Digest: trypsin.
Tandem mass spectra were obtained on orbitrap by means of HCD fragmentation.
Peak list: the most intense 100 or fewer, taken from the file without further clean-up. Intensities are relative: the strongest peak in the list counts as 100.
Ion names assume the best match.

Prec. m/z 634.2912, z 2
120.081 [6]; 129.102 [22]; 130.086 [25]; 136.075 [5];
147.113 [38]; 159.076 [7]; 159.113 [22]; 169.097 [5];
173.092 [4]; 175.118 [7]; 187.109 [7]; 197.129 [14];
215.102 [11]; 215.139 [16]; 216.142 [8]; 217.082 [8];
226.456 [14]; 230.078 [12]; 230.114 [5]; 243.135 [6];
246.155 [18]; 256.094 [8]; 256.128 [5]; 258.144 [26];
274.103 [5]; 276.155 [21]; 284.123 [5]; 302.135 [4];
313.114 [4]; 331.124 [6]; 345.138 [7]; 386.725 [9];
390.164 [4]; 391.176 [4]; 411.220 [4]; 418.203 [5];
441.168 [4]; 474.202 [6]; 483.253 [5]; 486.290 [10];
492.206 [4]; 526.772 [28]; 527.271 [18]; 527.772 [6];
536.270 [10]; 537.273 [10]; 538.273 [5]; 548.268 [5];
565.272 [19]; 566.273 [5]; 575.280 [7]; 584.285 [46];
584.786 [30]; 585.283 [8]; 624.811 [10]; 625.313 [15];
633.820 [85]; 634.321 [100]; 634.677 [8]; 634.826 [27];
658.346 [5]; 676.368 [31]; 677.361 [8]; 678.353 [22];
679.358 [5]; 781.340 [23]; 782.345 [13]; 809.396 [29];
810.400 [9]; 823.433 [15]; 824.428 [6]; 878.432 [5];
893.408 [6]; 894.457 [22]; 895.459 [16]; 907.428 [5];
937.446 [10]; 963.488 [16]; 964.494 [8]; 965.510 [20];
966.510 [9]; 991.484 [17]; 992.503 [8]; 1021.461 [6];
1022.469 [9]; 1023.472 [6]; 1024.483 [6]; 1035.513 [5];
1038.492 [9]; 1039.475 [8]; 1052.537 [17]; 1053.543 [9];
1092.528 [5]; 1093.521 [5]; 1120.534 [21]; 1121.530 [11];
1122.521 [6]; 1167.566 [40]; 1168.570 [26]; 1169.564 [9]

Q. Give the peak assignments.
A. y(1) 175.118; y(2) 246.155; y(4) 418.203; y(5) 565.272; y(6) 678.353; y(7) 809.396; y(8) 937.446; y(9) 1038.492; b(2) 230.078; b(3) 331.124; y(9)-NH3 1021.461; b(3)-H2O 313.114; b(4)-H2O 441.168; imm F 120.081; y(5)+i 566.273; y(6)+i 679.358; y(7)+i 810.400

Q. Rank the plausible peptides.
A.
- DNTQMLFGDAR, probability 0.99

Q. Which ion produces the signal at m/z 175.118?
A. m/z 175.118: y(1), the last residue (R), charge 1+.

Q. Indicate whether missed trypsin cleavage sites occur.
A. No, none.

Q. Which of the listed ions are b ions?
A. b2 and b3.

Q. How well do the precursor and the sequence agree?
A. Using the theoretical m/z of 634.2904, one obtains an error of +1.2 ppm.